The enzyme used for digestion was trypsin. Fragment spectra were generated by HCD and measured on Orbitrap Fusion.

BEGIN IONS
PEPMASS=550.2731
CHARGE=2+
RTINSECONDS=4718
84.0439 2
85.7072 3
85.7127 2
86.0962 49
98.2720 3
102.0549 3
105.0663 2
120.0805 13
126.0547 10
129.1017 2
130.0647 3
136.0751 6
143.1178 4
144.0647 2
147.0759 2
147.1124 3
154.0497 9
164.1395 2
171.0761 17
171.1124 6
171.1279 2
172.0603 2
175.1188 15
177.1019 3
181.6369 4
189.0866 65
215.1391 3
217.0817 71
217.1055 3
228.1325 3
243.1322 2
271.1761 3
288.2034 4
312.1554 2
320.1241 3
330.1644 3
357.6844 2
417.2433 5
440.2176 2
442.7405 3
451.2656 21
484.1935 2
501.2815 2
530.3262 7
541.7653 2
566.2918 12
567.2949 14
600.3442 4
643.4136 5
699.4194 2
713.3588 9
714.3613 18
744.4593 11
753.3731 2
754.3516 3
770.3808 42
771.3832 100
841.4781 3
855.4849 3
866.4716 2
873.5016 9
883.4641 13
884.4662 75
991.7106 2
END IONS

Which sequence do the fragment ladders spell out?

For precursor m/z 550.2731 and charge 2+: neutral mass 1098.532 Da.

The y series is read from the C-terminus and starts from water plus a proton (19.018):
y1 175.1188: +156.1010 = R
y2 288.2034: +113.0846 = L/I
y3 451.2656: +163.0622 = Y
y4 566.2918: +115.0262 = D
y5 713.3588: +147.0670 = F
y6 770.3808: +57.0220 = G
y7 883.4641: +113.0833 = L/I
From the last y ion up to MH+: 216.07 = a gap that could be C + L/I, or D + T, or E + S

b ladder, read from the N-terminal end, beginning with a proton (1.007):
b2 217.0817: +216.0744 = a gap that could be C + L/I, or D + T, or E + S
b3 330.1644: +113.0827 = L/I

Together the steps give [216.0744]LGFDYLR, with each open stretch written as its mass. Each L may be isoleucine.

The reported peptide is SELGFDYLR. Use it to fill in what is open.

- SE: calculated 216.075, observed 216.0744
Whole peptide: calculated 1098.535 Da, measured 1098.532.

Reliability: 99%
Peak assignments: 217.0817: b2, 189.0866: a2, 86.0962: immonium L/I, 770.3808: y6, 451.2656: y3, 175.1188: y1, 883.4641: y7, 120.0805: immonium F, 566.2918: y4, 713.3588: y5, 171.1124: int. LG, 136.0751: immonium Y, 143.1178: int. LG-CO, 288.2034: y2, 102.0549: immonium E, 215.1391: int. EL-CO, 320.1241: int. GFD, 271.1761: y2-NH3, 330.1644: b3, 243.1322: int. EL, 541.7653: precursor-NH3(2+), 84.0439: immonium E-H2O, 312.1554: b3-H2O